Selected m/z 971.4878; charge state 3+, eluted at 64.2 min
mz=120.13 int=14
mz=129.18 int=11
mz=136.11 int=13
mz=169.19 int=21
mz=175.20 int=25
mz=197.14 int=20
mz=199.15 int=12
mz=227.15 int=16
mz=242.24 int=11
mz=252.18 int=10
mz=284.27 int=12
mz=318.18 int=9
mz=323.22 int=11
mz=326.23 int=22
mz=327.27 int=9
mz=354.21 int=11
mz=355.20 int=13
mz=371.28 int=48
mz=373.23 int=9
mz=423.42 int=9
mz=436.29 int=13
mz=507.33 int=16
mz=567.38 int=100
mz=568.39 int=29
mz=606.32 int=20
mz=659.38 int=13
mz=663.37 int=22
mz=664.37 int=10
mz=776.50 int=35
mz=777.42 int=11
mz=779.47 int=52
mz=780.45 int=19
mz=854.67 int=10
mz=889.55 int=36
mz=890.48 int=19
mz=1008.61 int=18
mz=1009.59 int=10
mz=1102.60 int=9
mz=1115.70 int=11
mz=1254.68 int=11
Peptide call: HNAIAVGILPEPVEFADMGGDPDPVPVR
Estimated probability: 99%
PTMs: none | Formula: C130H202N34O40S | Error: -4.2 ppm | Share of listed intensity explained: 72% | Backbone bonds with an ion: 15 of 27 | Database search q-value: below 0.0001 | Protein's organism: Escherichia coli
Ion assignments: imm F (120.13); y1 (175.20); b2 (252.18); y5++ (284.27); b3 (323.22); y3-NH3 (354.21); y3 (371.28); b4 (436.29); b5 (507.33); y5 (567.38); y5 isotope (568.39); b6 (606.32); b7 (663.37); b8 (776.50); b8 isotope (777.42); y7 (779.47); y7 isotope (780.45); b9 (889.55); b9 isotope (890.48); y10 (1008.61); y10 isotope (1009.59); b11 (1115.70); y12 (1254.68)

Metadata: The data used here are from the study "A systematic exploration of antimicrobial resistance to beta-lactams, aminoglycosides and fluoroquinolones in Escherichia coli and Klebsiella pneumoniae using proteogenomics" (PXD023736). Sample species: Escherichia coli. Digestion enzyme: trypsin. Note that the data were acquired on Orbitrap Fusion Lumos with HCD fragmentation. Fragment m/z values are accurate only to about 0.5.